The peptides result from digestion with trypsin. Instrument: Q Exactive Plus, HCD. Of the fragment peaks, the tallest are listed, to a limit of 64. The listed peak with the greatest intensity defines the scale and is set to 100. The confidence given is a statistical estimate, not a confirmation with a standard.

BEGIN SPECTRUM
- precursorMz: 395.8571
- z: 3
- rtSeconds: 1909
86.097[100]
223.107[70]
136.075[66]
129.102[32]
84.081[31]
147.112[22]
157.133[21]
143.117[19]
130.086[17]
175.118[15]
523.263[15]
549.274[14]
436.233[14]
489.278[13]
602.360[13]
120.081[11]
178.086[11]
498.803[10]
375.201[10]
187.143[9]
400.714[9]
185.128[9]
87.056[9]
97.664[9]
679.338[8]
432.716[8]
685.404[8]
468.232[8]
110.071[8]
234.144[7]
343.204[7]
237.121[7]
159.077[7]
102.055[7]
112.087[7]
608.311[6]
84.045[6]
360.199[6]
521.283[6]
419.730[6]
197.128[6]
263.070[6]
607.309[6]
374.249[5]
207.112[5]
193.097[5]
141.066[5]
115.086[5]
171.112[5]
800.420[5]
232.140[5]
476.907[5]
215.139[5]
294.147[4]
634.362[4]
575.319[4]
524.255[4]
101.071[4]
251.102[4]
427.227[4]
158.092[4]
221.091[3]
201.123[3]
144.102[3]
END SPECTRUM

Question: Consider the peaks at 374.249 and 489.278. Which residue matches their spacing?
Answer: The two peaks differ by 115.029; this matches aspartate (D), residue mass 115.027.

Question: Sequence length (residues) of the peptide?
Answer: 10 residues in total.

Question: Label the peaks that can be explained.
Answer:
immonium K-NH3: 84.081
immonium L/I: 86.097
immonium R-NH3: 112.087
y1-H2O+: 129.102
y1-NH3+: 130.086
immonium Y: 136.075
y1+: 147.112
y2-NH3+: 201.123
a2+: 223.107
b2+: 251.102
int. DM(ox): 263.070
a3+: 294.147
y6-CH4SO++: 343.204
y3+: 374.249
y6++: 375.201
y7-CH4SO++: 400.714
y7++: 432.716
y8-CH4SO++: 436.233
y8++: 468.232
y4+: 489.278
y5+: 602.360
y7-CH4SO+: 800.420

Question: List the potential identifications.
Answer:
#1 SYADM(ox)LDRAK, probability 99%

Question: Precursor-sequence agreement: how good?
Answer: Theory gives m/z 395.8571; the error is then -0.1 ppm.